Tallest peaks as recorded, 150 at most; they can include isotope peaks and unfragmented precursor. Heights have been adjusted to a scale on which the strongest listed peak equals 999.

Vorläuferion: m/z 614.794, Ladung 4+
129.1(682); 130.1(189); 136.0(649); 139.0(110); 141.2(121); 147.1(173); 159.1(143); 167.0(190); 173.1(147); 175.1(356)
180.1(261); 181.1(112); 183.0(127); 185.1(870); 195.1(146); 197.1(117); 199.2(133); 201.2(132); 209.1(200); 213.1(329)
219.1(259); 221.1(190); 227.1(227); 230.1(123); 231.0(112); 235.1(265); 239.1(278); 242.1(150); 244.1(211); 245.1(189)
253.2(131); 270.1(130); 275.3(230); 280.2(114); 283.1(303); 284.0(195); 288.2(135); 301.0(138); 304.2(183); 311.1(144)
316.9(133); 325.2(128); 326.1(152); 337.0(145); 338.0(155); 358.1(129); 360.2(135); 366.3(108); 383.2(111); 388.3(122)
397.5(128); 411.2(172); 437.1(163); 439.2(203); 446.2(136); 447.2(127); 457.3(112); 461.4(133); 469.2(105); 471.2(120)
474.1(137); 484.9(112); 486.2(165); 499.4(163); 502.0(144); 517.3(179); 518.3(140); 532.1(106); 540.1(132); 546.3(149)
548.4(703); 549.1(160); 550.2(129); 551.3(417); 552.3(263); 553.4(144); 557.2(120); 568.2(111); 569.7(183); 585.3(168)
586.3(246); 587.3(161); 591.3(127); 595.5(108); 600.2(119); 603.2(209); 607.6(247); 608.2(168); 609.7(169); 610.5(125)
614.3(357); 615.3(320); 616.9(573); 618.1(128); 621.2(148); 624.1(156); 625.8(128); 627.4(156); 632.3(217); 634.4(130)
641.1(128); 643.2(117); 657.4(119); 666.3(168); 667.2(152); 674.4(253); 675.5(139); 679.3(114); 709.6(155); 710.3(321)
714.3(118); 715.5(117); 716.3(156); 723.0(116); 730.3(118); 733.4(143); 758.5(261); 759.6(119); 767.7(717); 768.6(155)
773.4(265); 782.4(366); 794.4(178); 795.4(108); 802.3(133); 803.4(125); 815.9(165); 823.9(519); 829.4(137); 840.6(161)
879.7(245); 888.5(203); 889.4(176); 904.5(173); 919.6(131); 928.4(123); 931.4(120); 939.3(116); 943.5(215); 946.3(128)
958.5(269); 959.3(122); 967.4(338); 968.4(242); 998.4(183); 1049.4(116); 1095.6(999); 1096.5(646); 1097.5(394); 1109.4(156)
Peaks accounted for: 136.0 (immonium Y); 175.1 (y1); 185.1 (a2); 213.1 (b2); 338.0 (y2); 360.2 (b3); 548.4 (y9(2+)); 551.3 (y4); 616.9 (y10(2+)); 666.3 (y5); 710.3 (y12(2+)); 758.5 (b14(2+) or y13-H2O(2+)); 767.7 (y13(2+)); 794.4 (y6); 795.4 (y6 isotope); 823.9 (y14(2+)); 888.5 (y15(2+)); 967.4 (y17(2+)); 998.4 (y8); 1095.6 (y9); 1096.5 (y9 isotope); 1109.4 (b10)
Proposed sequence: VLM[Oxidation]YGTELDADHPGFKDNVYR
Match confidence: 0.99
Modified residues: oxidation on M3
Chemical formula: C109H162N28O35S
Calculated mass: 2455.1478 Da
Backbone bonds with an ion: 16 of 20
Source protein: Tryptophan 5-hydroxylase 2 (Tph2, Q8CGU9)
Protein positions: 163-183
Species: Rattus norvegicus
Precursor neutral mass: 2455.147 Da

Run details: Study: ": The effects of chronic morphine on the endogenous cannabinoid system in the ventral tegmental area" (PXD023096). The sample is from Rattus norvegicus. Sample details: strain: Sprague Dawley; material: ventral tegmental area tissue; extract: RIPA lysate, SDS-PAGE in-gel trypsin digest. Instrument of acquisition: Orbitrap Fusion Lumos. Fragment tolerance: 0.5 m/z.